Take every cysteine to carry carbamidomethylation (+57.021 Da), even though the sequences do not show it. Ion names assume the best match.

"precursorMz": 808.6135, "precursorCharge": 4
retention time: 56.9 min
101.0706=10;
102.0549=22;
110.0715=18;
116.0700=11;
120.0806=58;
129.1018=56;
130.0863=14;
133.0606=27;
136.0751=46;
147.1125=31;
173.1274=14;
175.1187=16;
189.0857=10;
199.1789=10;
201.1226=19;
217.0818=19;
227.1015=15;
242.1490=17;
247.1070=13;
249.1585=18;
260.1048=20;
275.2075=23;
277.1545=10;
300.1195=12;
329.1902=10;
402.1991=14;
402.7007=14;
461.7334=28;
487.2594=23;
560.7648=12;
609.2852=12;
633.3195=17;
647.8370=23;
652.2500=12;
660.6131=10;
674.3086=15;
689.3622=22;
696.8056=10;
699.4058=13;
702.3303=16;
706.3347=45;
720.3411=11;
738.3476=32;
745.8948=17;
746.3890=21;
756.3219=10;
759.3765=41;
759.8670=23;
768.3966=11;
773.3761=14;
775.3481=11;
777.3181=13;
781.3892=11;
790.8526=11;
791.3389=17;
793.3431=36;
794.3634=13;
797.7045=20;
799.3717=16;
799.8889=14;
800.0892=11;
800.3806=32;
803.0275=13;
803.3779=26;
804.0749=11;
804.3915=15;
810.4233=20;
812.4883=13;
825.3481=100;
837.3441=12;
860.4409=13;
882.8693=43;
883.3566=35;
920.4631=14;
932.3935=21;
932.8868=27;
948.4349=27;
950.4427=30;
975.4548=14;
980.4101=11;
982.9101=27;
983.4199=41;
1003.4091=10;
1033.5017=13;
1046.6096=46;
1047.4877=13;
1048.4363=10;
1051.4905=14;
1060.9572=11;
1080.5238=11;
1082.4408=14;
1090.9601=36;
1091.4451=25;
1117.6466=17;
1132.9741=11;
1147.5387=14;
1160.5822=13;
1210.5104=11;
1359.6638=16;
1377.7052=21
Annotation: 825.3481 y15^2+, 120.0806 imm(F), 129.1018 y1-18, 136.0751 imm(Y), 706.3347 b6, 882.8693 y16^2+, 983.4199 y18^2+ 13C, 1090.9601 y20^2+, 147.1125 y1, 932.8868 y17^2+ 13C, 982.9101 y18^2+, 803.3779 b7, 275.2075 y2, 102.0549 imm(E), 932.3935 y17^2+, 249.1585 a2, 633.3195 y6, 402.7007 b7^2+ 13C, 402.1991 b7^2+, 1147.5387 y11, 975.4548 y9, 1051.4905 b9, 1082.4408 y20-17^2+, 130.0863 y1-17, 860.4409 y8, 1033.5017 b9-18, 560.7648 b10-18^2+, 1132.9741 y21-17^2+, 277.1545 b2
Peptide matches:
#1 YLKGEDPFTSETVDPEM[Oxidation]EGDDNLGGEDKK (confident)
Molecular formula: C136H207N33O56S; Precursor mass error: +5.1 ppm; Protein match: A-kinase anchor protein 8 (AKAP8, O43823); Organism: Homo sapiens; Measured neutral mass: 3230.425 Da; Order taken from the database: Y1-L2, K3-D6, F8-T9, S10-E11, P15-E18, G19-D20, N22-L23, G24-D27

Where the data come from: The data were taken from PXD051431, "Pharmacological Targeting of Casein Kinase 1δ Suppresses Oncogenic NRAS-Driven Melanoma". The origin of the sample is Homo sapiens. Recorded for this sample: material: cells; treatment: bait: FLAG-S-USP46; extract: tandem affinity purification (anti-FLAG then S-protein). The digestion used trypsin. Data were collected with HCD fragmentation on Q Exactive.